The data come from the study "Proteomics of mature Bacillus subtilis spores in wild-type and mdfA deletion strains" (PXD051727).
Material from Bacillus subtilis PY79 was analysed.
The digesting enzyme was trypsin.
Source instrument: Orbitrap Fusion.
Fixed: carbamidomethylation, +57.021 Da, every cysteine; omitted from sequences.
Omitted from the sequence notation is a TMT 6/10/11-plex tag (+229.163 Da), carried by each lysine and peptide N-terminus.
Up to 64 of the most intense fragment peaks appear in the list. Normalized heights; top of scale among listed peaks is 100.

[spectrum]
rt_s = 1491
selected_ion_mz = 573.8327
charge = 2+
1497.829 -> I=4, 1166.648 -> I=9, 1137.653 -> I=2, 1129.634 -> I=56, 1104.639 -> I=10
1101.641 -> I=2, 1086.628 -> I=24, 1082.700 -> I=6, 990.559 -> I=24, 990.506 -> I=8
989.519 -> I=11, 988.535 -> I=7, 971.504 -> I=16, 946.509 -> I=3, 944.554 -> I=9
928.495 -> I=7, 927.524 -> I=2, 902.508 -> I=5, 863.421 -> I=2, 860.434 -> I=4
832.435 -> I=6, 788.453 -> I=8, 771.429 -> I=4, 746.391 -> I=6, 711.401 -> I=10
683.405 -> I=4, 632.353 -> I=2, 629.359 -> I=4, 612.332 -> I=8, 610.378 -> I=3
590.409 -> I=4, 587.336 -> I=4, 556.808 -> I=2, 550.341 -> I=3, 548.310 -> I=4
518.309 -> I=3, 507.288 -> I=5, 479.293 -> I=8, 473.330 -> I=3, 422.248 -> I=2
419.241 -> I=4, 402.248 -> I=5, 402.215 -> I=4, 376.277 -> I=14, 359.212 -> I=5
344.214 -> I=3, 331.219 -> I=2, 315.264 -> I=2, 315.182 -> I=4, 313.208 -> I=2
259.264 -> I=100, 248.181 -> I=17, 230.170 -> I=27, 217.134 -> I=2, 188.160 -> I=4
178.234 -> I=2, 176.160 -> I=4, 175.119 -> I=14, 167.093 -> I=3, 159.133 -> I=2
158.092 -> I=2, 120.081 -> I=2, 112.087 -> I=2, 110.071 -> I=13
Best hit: ENRVPFR, probability 0.90
Elemental formula: C48[13C]4H84N15[15N]O13
Theoretical neutral mass: 1145.6508 Da
Matched intensity: 18%
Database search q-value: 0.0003
Precursor neutral mass: 1145.651 Da
Order not fixed by the main ion series: N2-R3, P5-F6
Explained peaks:
112.087: R-NH3 immonium
120.081: F immonium
158.092: y(1)-NH3
175.119: y(1)
230.170: tag ion
331.219: a(1)
359.212: b(1)
402.215: y(3)-NH3
419.241: y(3)
518.309: y(4)
612.332: b(3)-NH3
629.359: b(3)
711.401: b(4)-NH3
771.429: y(6)-NH3
788.453: y(6)